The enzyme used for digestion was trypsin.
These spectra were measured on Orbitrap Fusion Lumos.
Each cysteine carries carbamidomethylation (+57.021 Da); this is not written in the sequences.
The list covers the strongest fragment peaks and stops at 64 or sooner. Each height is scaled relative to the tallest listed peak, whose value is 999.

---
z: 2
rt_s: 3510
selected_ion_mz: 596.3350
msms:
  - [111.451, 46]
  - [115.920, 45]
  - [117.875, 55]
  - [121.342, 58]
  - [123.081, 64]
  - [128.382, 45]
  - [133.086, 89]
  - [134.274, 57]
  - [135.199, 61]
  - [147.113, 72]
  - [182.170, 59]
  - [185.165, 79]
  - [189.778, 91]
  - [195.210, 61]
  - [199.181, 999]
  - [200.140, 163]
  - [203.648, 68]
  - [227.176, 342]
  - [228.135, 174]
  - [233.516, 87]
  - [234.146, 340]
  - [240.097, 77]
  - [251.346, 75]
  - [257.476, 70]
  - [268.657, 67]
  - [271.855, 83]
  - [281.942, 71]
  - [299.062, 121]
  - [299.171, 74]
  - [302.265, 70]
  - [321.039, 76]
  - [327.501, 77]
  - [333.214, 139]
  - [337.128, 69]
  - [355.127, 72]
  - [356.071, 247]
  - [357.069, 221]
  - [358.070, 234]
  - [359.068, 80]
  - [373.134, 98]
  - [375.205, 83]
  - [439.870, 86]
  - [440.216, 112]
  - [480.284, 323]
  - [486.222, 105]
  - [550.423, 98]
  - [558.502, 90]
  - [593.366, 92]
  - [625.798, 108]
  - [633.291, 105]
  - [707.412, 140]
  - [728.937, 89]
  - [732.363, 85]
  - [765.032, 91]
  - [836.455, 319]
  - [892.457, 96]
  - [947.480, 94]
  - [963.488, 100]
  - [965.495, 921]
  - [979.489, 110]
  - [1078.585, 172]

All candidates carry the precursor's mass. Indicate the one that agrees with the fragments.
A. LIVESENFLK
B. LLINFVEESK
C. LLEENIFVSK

The answer is C, LLEENIFVSK.

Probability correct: 99%
Peak assignments: 147.113 y1; 234.146 y2; 333.214 y3; 480.284 y4; 593.366 y5; 707.412 y6; 836.455 y7; 965.495 y8; 1078.585 y9; 227.176 b2; 947.480 y8-H2O; 199.181 a2; 200.140 int(NI-CO); 228.135 int(NI); 355.127 int(EEN-H2O); 373.134 int(EEN); 375.205 int(NIF); 486.222 int(LEEN)